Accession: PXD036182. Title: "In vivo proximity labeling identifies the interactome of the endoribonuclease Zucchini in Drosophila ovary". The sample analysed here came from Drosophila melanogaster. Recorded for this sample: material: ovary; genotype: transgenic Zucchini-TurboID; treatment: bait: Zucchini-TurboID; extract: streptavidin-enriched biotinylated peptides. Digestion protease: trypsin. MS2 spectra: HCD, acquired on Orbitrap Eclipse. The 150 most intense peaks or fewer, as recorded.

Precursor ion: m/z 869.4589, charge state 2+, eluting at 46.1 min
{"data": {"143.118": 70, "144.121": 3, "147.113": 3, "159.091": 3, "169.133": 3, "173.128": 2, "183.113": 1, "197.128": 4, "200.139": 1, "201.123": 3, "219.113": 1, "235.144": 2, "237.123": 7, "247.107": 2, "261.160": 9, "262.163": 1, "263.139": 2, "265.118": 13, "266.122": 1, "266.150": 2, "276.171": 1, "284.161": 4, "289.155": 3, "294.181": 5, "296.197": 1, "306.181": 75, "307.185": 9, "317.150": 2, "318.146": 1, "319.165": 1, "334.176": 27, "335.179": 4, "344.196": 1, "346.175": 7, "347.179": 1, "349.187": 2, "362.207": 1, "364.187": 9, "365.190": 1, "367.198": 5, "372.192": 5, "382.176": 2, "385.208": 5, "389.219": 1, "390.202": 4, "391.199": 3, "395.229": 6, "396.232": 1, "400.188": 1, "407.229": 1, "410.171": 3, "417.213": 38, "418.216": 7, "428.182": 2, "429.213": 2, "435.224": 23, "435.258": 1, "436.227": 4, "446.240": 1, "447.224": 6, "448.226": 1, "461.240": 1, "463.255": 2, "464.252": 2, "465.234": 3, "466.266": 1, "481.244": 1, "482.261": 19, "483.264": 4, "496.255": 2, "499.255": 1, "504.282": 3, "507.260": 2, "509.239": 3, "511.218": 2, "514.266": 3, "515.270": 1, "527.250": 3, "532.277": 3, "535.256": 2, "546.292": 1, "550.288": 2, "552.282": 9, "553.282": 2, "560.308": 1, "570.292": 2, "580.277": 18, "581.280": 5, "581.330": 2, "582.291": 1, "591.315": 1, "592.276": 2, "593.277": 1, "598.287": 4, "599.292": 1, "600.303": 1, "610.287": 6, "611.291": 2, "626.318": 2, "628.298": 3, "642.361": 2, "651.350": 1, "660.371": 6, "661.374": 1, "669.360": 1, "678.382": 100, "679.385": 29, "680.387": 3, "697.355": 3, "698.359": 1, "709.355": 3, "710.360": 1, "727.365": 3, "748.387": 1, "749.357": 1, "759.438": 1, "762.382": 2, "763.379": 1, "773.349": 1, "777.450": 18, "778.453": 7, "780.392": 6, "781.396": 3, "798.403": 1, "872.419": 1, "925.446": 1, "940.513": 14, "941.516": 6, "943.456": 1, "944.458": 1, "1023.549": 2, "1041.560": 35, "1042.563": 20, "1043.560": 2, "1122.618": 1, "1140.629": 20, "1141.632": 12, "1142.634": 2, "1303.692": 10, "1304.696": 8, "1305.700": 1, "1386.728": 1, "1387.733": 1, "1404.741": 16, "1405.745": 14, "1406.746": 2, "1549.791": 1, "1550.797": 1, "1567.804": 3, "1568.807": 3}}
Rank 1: [Carbamidomethyl]-LYTYVTYVPVSTFK 80%
Peak annotations: [(143.118, "a1"), (144.121, "a1 iso1"), (147.113, "y1"), (169.133, "internal VP-28"), (173.128, "internal VT-28"), (183.113, "internal VT-18"), (197.128, "internal VP"), (201.123, "internal VT"), (235.144, "internal YV-28"), (237.123, "internal YT-28"), (247.107, "internal YT-18"), (263.139, "internal YV"), (265.118, "internal YT"), (266.122, "internal YT iso1"), (266.150, "internal PVS-18"), (276.171, "y2-18"), (284.161, "internal PVS"), (294.181, "y2"), (296.197, "internal VPV"), (306.181, "a2"), (307.185, "a2 iso1"), (334.176, "b2"), (335.179, "b2 iso1"), (346.175, "internal TYV-18"), (347.179, "internal TYV-18 iso1"), (364.187, "internal TYV"), (365.190, "internal TYV iso1"), (385.208, "internal PVST"), (395.229, "y3"), (396.232, "y3 iso1"), (407.229, "a3"), (410.171, "internal YTY-18"), (417.213, "b3-18"), (418.216, "b3-18 iso1"), (428.182, "internal YTY"), (435.224, "b3"), (436.227, "b3 iso1"), (461.240, "internal TYVP"), (463.255, "internal VTYV"), (464.252, "y4-18"), (465.234, "y4-17"), (482.261, "y4"), (483.264, "y4 iso1"), (527.250, "internal YTYV"), (532.277, "internal PVSTF"), (570.292, "a4"), (580.277, "b4-18"), (581.280, "b4-18 iso1"), (581.330, "y5"), (598.287, "b4"), (599.292, "b4 iso1"), (660.371, "y6-18"), (661.374, "y6-18 iso1"), (669.360, "a5"), (678.382, "y6"), (679.385, "y6 iso1"), (680.387, "y6 iso2"), (697.355, "b5"), (698.359, "b5 iso1"), (759.438, "y7-18"), (777.450, "y7"), (778.453, "y7 iso1"), (780.392, "b6-18"), (781.396, "b6-18 iso1"), (798.403, "b6"), (940.513, "y8"), (941.516, "y8 iso1"), (943.456, "b7-18"), (944.458, "b7-18 iso1"), (1023.549, "y9-18"), (1041.560, "y9"), (1042.563, "y9 iso1"), (1043.560, "y9 iso2"), (1122.618, "y10-18"), (1140.629, "y10"), (1141.632, "y10 iso1"), (1142.634, "y10 iso2"), (1303.692, "y11"), (1304.696, "y11 iso1"), (1305.700, "y11 iso2"), (1386.728, "y12-18"), (1387.733, "y12-18 iso1"), (1404.741, "y12"), (1405.745, "y12 iso1"), (1406.746, "y12 iso2"), (1549.791, "y13-18"), (1550.797, "y13-18 iso1"), (1567.804, "y13"), (1568.807, "y13 iso1")]